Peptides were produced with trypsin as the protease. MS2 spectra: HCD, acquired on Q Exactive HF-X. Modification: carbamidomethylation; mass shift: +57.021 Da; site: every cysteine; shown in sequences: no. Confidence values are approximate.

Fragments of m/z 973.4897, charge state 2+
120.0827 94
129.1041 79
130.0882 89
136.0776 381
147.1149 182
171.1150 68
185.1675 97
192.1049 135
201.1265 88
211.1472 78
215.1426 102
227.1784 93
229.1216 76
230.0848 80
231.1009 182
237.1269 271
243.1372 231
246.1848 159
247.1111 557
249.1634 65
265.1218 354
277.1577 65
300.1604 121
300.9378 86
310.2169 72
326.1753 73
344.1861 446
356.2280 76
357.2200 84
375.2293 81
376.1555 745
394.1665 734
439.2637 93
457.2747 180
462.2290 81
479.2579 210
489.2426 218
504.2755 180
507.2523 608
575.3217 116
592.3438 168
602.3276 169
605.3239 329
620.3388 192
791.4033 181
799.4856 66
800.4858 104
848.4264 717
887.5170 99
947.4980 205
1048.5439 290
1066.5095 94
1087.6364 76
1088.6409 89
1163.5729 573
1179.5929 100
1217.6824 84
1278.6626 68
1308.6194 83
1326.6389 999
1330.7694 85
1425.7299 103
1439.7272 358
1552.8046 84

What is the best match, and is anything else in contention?
YTELLYDTVGWTEEVK [0.99]

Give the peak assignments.
y(1) +K 147.1149, y(2) +V 246.1848, y(3) +E 375.2293, y(4) +E 504.2755, y(5) +T 605.3239, y(6) +W 791.4033, y(7) +G 848.4264, y(8) +V 947.4980, y(9) +T 1048.5439, y(10) +D 1163.5729, y(11) +Y 1326.6389, y(12) +L 1439.7272, y(13) +L 1552.8046, b(2) +YT 265.1218, b(3) +E 394.1665, b(4) +L 507.2523, b(5) +L 620.3388, y(1)-H2O 129.1041, y(1)-NH3 130.0882, y(3)-H2O 357.2200, y(11)-H2O 1308.6194, b(2)-H2O 247.1111, b(3)-H2O 376.1555, b(4)-H2O 489.2426, b(5)-H2O 602.3276, a(2) 237.1269, a(4) 479.2579, a(5) 592.3438, int. TV 201.1265, int. EL-CO 215.1426, int. LL 227.1784, int. EV 229.1216, int. TE 231.1009, int. EL 243.1372, int. LY-CO 249.1634, int. LY 277.1577, int. TEL-H2O 326.1753, int. TEL 344.1861, int. TELL 457.2747, immonium Y 136.0776

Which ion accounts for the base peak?
The peak at m/z 1326.6389 is the ion y(11), which here means the last 11 residues (YDTVGWTEEVK), charge 1+.

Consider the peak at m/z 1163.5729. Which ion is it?
The ion y(10) accounts for m/z 1163.5729: the last 10 residues (DTVGWTEEVK), charge 1+.